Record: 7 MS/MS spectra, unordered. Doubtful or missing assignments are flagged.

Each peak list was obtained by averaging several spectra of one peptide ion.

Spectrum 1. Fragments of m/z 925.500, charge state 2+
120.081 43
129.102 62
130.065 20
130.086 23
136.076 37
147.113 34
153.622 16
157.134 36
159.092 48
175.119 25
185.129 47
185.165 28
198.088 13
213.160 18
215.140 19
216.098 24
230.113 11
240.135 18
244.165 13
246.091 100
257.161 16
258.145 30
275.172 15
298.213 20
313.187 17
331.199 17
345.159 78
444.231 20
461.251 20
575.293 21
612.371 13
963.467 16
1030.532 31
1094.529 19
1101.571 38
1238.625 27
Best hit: ALLTNVHGLNLENWQK
How sure: near certain
Molecular formula: C83H132N24O24
Fragment assignments: y1-H2O 129.102, W immonium 159.092, b2 185.129, y9 1101.571, a2 157.134, y1 147.113, y2-NH3 258.145, y10 1238.625, y1-NH3 130.086, y4 575.293, b3 298.213, y3 461.251, y2-H2O 257.161, y2 275.172, b6 612.371

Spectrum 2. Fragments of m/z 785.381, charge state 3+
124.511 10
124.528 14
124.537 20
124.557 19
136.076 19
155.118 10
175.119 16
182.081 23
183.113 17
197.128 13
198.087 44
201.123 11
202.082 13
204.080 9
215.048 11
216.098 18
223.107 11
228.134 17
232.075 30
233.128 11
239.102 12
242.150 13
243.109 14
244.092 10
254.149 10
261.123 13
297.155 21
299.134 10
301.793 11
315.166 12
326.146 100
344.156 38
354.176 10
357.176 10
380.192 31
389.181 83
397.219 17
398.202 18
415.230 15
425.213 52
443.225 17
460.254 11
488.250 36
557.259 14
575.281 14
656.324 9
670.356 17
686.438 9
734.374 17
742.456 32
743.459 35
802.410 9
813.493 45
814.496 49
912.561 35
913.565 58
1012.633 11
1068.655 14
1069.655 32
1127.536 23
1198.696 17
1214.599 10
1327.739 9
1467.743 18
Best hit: AC[Carbamidomethyl]LN[Deamidated]EVAQPGVHETLDELTTR
How sure: very likely
Molecular formula: C98H160N28O37S
Fragment assignments: b2 232.075, y13 1467.743, y6 734.374, y1 175.119, y10 1214.599, a2 204.080

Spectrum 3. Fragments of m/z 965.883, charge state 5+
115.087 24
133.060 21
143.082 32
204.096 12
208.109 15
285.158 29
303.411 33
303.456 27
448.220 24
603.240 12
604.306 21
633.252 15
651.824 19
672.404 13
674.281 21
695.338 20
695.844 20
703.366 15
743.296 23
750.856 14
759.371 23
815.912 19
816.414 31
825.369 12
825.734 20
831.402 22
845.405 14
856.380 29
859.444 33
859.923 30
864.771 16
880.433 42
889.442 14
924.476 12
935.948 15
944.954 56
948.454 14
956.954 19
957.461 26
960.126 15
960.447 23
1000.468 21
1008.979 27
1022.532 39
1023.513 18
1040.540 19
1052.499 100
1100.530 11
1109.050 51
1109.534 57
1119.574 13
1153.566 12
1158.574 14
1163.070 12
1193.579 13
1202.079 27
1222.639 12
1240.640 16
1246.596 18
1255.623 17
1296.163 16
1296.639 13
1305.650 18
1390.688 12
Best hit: AAEDVM[Oxidation]IVSASGYEKKLTNAAASVSVISQEELQSSQYHDLAEALR
How sure: very likely
Molecular formula: C206H334N56O75S
Fragment assignments: y18 2+ 1052.499, y19 2+ isotope 1109.534, y16 2+ 944.954, y19 2+ 1109.050, y15 2+ 880.433, b2 143.082, y14 2+ isotope 816.414, y17 2+ 1008.979, y21 2+ 1202.079, a2 115.087, y13 2+ 759.371, y17-NH3 2+ 1000.468, y12 2+ isotope 695.844, y12 2+ 695.338, y14 2+ 815.912, y11 2+ 651.824, b13-CH4SO 1246.596, b25 2+ 1255.623, b26-H2O 2+ 1296.163, b6 633.252, y16-H2O 2+ 935.948, b8 845.405, y13-NH3 2+ 750.856, y20 2+ 1158.574, y21-NH3 2+ 1193.579, y6 672.404, b26-NH3 2+ 1296.639, b23-H2O 2+ 1153.566, y19-NH3 2+ 1100.530

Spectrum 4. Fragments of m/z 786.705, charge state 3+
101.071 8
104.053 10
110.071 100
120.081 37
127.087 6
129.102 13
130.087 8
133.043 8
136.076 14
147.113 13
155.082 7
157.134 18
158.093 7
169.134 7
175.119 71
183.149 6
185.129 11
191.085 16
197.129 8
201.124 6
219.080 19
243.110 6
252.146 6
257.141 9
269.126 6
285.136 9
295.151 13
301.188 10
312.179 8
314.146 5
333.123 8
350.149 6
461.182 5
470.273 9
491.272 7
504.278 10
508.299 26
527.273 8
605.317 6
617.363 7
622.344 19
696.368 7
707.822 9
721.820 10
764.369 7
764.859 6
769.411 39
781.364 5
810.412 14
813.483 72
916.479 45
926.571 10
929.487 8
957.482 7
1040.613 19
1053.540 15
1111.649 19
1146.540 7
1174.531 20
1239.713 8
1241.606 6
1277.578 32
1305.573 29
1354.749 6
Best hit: ALERPENFC[Carbamidomethyl]GMHFFNPVHR
How sure: near certain
Molecular formula: C105H152N32O27S2
Fragment assignments: H immonium 110.071, y1 175.119, y7 916.479, y6 769.411, F immonium 120.081, a11 1277.578, b11 1305.573, y4 508.299, b10 1174.531, y5 622.344, a2 157.134, y8 1053.540, b7 810.412, y2-NH3 295.151, b2 185.129, b12 2+ 721.820, M immonium 104.053, b4 470.273, internal HF 285.136, internal HF-CO 257.141, y2 312.179, internal PV 197.129, y8 2+ 527.273, C(cam) immonium 133.043, a8 929.487, b8 957.482, y1-NH3 158.093, b6 696.368, a10 1146.540, internal PV-CO 169.134, y4-NH3 491.272, y10 1241.606, y5-NH3 605.317

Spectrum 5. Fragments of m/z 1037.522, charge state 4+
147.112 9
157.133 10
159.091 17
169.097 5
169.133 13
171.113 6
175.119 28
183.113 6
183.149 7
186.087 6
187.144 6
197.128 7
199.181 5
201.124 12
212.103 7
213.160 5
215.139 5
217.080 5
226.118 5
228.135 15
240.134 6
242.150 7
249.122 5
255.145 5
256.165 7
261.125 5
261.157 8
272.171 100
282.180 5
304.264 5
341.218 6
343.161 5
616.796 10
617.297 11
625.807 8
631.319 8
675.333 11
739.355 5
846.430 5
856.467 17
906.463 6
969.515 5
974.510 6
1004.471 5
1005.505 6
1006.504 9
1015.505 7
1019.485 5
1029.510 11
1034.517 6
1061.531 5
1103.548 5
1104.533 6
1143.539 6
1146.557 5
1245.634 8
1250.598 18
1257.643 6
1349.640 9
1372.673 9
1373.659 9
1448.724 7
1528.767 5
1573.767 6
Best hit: AIAELAHAEQSEVVASAYGDQDLSFGPEYIIPKPFDLR
How sure: toss-up
Fragment assignments: y1 175.119, b12 1250.598, b13 2+ 675.333, b12-NH3 2+ 617.297, a2 157.133, b12-H2O 2+ 616.796, b13 1349.640, b12 2+ 625.807, b14 1448.724, b3 256.165, b10 1034.517, b11-NH3 1104.533, b9 906.463, b11-H2O 1103.548, y14 2+ 846.430

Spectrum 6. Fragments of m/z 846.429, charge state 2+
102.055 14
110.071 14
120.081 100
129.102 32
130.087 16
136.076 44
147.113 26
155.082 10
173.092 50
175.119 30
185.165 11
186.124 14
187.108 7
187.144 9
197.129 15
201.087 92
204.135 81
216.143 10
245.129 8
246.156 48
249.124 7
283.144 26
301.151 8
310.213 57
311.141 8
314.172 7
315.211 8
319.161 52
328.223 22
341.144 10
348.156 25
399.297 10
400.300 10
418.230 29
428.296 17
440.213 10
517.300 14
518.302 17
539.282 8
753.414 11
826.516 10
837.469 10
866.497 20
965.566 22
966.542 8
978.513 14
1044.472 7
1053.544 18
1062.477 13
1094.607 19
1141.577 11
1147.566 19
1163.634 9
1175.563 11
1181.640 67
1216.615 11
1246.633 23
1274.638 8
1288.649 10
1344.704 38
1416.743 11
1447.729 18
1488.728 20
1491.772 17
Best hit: AEFYSEVLTIVVDGK with a sodium ion in place of a proton (+21.982 Da) (unlocalised)
How sure: near certain
Fragment assignments: F immonium 120.081, b2 201.087, y2 204.135, y11 1181.640, internal LTI-H2O 310.213, y3 319.161, a2 173.092, Y immonium 136.076, y12 1344.704, y1-H2O 129.102, y4 418.230, internal FY-CO 283.144, y1 147.113, b3 348.156, a11 1246.633, internal LTI 328.223, b13 1488.728, a10 1147.566, y10 1094.607, y13 1491.772, y1-NH3 130.087, y5 517.300, E immonium 102.055, y2-H2O 186.124, b9 1062.477, b10 1175.563, y11-H2O 1163.634, y3-H2O 301.151, b11 1274.638, internal FY 311.141, internal VVD 314.172, y2-NH3 187.108, b9-H2O 1044.472

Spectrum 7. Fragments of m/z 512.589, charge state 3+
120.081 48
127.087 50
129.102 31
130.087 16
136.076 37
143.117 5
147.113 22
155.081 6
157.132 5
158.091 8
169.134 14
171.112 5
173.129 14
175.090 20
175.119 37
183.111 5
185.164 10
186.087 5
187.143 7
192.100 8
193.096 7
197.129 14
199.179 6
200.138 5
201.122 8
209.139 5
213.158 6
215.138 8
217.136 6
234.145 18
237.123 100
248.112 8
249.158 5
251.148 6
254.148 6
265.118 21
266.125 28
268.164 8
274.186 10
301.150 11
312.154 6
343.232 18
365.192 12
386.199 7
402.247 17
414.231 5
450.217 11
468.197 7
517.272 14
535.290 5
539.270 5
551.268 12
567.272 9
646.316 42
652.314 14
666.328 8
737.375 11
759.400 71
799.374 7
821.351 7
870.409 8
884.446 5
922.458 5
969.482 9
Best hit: AMGAHVVAFTTSESK
How sure: near certain
Molecular formula: C66H106N18O22S
Fragment assignments: F immonium 120.081, y1-H2O 129.102, internal GAH 266.125, y1 147.113, a2 175.090, y2 234.145, y1-NH3 130.087, y6 652.314, internal GAHV 365.192, y5 551.268, y4 450.217, b8 737.375, y9 969.482, b6 567.272, y8 870.409, b7 666.328, y7 799.374, b5 468.197, a6 539.270, b9 884.446

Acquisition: Sample organism: Escherichia coli. Fragmentation mode: HCD.